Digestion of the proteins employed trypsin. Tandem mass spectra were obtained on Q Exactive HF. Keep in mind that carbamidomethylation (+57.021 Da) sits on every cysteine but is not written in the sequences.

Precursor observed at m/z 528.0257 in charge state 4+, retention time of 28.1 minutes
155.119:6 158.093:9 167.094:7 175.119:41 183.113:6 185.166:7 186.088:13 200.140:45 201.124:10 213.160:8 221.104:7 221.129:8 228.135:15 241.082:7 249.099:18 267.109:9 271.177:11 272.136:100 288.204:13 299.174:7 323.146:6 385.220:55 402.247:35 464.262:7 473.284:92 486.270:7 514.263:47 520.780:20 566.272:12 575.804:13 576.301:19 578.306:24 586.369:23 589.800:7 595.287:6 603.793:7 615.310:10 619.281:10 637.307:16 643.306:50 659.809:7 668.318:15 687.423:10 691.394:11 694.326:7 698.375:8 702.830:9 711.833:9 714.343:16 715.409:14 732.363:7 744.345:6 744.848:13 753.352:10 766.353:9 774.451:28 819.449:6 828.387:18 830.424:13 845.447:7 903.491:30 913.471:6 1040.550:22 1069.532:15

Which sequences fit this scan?
RDLEEANIQHESTLANLR [0.99]

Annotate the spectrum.
158.093 y1-NH3, 175.119 y1, 186.088 int. AN, 200.140 int. NI-CO, 228.135 int. NI, 249.099 int. HE-H2O, 267.109 int. HE, 271.177 y2-NH3, 272.136 b2, 288.204 y2, 299.174 int. ANI, 385.220 b3, 402.247 y3, 473.284 y4, 486.270 a4, 514.263 b4, 520.780 y9²⁺, 575.804 y10-H2O²⁺, 586.369 y5, 595.287 b10-NH3²⁺, 603.793 b10²⁺, 615.310 a5, 643.306 b5, 659.809 b11-NH3²⁺, 668.318 b11²⁺, 687.423 y6, 698.375 y12²⁺, 702.830 b12-H2O²⁺, 711.833 b12²⁺, 714.343 b6, 753.352 b13-H2O²⁺, 774.451 y7, 828.387 b7, 903.491 y8, 1040.550 y9, 1069.532 b9

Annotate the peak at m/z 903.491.
The peak at m/z 903.491 is y8: the last 8 residues (ESTLANLR), charge 1+.

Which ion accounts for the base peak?
Peak at m/z 272.136, assigned b2: the first 2 residues (RD), charge 1+.